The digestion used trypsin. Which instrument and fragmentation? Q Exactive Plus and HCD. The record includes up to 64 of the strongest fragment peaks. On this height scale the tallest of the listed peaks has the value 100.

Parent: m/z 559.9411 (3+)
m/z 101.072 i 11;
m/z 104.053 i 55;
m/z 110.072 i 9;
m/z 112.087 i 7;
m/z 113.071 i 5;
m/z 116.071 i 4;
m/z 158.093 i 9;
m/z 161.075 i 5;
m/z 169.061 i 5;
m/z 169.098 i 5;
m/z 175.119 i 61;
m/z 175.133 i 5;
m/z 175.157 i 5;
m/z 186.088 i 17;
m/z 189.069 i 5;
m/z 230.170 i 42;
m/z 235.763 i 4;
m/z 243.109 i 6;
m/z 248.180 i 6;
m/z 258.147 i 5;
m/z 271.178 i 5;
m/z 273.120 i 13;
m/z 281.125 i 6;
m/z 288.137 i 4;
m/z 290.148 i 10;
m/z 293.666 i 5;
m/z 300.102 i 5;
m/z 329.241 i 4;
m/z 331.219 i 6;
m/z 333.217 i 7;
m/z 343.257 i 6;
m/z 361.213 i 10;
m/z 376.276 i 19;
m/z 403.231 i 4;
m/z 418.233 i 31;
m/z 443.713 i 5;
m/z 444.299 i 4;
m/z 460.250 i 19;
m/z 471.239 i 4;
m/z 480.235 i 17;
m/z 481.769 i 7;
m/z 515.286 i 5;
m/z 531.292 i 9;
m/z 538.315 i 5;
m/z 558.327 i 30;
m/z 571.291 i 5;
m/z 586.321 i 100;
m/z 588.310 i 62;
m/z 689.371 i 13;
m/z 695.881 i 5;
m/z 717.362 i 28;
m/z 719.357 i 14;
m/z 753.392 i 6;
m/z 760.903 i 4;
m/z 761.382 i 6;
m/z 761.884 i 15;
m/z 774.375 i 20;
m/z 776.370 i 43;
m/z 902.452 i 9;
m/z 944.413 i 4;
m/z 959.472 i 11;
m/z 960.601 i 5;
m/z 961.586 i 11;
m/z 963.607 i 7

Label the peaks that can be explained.
175.119 y1 +R, 290.148 y2 +D, 403.231 y3 +I, 460.250 y4 +G, 531.292 y5 +A, 588.310 y6 +G, 719.357 y7 +M, 776.370 y8 +G, 361.213 b1 +[TMT6plex]-M, 418.233 b2 +G, 515.286 b3 +P, 586.321 b4 +A, 717.362 b5 +M, 774.375 b6 +G, 902.452 b7 +Q, 959.472 b8 +G, 158.093 y1-NH3, 273.120 y2-NH3, 571.291 y6-NH3, 443.713 y9-H2O²⁺, 944.413 y10-NH3, 333.217 a1, 558.327 a4, 689.371 a5, 161.075 internal MG-CO, 169.098 internal PA, 186.088 internal GQ, 189.069 internal MG, 243.109 internal GQG, 101.072 immonium Q, 104.053 immonium M, 112.087 immonium R-NH3, 230.170 cleaved tag

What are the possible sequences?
{"[TMT6plex]-MGPAMGQGMGAGIDR": "99%"}

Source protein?
Heterogeneous nuclear ribonucleoprotein M (HNRNPM, A0A8V1AIA0), residues 638 to 652.

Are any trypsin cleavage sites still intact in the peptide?
No site was missed.

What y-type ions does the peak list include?
y1, y2, y3, y4, y5, y6, y7 and y8.